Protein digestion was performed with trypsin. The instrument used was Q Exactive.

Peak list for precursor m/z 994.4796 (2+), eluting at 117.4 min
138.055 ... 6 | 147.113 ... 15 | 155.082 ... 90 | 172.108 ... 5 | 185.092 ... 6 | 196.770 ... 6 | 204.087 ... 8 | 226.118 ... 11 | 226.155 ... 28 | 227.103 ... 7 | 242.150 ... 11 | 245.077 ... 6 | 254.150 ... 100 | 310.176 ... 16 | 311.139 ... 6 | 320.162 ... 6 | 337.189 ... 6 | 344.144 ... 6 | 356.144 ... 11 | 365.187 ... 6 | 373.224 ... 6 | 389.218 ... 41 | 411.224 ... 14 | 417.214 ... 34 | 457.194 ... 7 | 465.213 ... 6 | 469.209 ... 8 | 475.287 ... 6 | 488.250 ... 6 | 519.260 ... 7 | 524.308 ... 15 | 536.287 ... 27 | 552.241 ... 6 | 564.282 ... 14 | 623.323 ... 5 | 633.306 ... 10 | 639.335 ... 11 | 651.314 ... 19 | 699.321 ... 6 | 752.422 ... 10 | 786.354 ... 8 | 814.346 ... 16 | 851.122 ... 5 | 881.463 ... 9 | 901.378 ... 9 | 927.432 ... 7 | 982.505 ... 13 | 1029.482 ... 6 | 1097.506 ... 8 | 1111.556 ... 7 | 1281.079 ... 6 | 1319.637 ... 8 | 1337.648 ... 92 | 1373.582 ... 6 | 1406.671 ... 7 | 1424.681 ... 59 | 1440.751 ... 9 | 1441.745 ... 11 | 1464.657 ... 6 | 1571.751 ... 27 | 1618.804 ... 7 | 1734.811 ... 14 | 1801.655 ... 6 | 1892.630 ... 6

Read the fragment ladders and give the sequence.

Precursor m/z 994.4796, charge 2+, neutral mass 1986.945 Da.

The y ions, taken from the C-terminus, build up from water plus a proton (19.018):
y1 147.113: +128.095 = K
y2 310.176: +163.063 = Y
y3 411.224: +101.048 = T
y4 524.308: +113.084 = L/I
y5 639.335: +115.027 = D
y6 752.422: +113.087 = L/I
y7 881.463: +129.041 = E
y8 982.505: +101.042 = T
y9 1111.556: +129.051 = E
y11 1337.648: +226.092 = a gap (could be E + P, in either order)
y12 1424.681: +87.033 = S
y13 1571.751: +147.070 = F
y14 1734.811: +163.060 = Y
The gap from the last y ion to the whole peptide (MH+) is 253.14, which corresponds to a gap (could be P + R, in either order)

b ions in order from the N-terminus, measured from a proton (1.007):
b2 155.082: +154.075 = a gap (could be G + P, in either order)
b3 254.150: +99.068 = V
b4 417.214: +163.064 = Y
b5 564.282: +147.068 = F
b6 651.314: +87.032 = S
b 1464.657: +813.343 = a gap (residues unknown)

Together the steps give {154.075}VYFS{226.092}ETELDLTYK, with each open stretch written as its mass. Read L as L or I.

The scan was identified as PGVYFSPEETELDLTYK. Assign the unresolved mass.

154.075 Da is PG, whose residues add up to 154.074.
226.092 Da is PE, whose residues add up to 226.095.
Calculated mass 1986.946 Da; observed 1986.945 Da.

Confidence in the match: very high
Peak annotations: 147.11 -> y1, 310.18 -> y2, 411.22 -> y3, 524.31 -> y4, 639.34 -> y5, 752.42 -> y6, 881.46 -> y7, 982.51 -> y8, 1111.56 -> y9, 1337.65 -> y11, 1424.68 -> y12, 1571.75 -> y13, 1734.81 -> y14, 155.08 -> b2, 254.15 -> b3, 417.21 -> b4, 564.28 -> b5, 651.31 -> b6, 1464.66 -> b13, 1319.64 -> y11-H2O, 1406.67 -> y12-H2O, 633.31 -> b6-H2O, 226.16 -> a3, 389.22 -> a4, 536.29 -> a5, 623.32 -> a6, 185.09 -> SP internal, 227.10 -> PE internal, 311.14 -> YF internal, 320.16 -> GVY internal, 356.14 -> PEE internal, 457.19 -> PEET internal, 699.32 -> PEETEL internal